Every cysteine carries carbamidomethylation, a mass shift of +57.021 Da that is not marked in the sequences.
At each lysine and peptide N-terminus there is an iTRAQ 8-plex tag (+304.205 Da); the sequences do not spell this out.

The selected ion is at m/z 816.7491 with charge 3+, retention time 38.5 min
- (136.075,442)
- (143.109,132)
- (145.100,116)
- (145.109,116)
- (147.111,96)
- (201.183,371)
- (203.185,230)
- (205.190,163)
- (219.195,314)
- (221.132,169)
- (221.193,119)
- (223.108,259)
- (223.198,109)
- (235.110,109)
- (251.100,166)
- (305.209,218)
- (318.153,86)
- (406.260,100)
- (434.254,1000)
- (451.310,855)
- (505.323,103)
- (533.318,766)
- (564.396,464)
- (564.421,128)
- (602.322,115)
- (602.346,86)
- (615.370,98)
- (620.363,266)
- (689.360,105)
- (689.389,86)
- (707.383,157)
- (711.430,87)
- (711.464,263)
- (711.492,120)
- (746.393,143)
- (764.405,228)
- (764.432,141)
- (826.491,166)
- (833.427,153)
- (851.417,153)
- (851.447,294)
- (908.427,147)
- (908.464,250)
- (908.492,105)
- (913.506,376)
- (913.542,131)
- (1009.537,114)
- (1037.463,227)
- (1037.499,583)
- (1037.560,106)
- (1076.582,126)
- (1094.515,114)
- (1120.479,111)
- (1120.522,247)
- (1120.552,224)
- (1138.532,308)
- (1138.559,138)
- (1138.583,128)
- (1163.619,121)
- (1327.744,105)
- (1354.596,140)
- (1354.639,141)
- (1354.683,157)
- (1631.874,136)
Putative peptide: EVSSGSGETFSYSDFLK (secure)
Error: -2.6 ppm
Matched intensity: 59%
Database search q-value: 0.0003
Protein: Allograft inflammatory factor 1 (AIF1, A0ABI7ZBC4)
Residues: 102-118
Taxon: Felis catus
Observed mass: 2447.225 Da
Order not fixed by the main ion series: none
Ions assigned:
mz,ion
136.075,imm. Y
223.108,internal SY-CO
251.100,internal SY
305.209,cleaved tag
406.260,a1
434.254,b1
451.310,y1
505.323,a2
533.318,b2
564.396,y2
602.346,b3-H2O
620.363,b3
689.389,b4-H2O
707.383,b4
711.464,y3
746.393,b5-H2O
764.405,b5
826.491,y4
833.427,b6-H2O
851.447,b6
908.464,b7
913.542,y5
1037.499,b8
1076.582,y6
1120.552,b9-H2O
1138.559,b9
1163.619,y7
1354.639,b11-H2O

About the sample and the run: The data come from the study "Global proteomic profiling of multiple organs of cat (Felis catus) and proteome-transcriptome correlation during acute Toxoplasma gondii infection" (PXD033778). Species of origin: Felis catus. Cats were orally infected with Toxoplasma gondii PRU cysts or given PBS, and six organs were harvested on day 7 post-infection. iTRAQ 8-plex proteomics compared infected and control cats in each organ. Sample conditions: time: 7 days post-infection. The peptides come from proteins digested with trypsin. Instrument | TripleTOF 5600.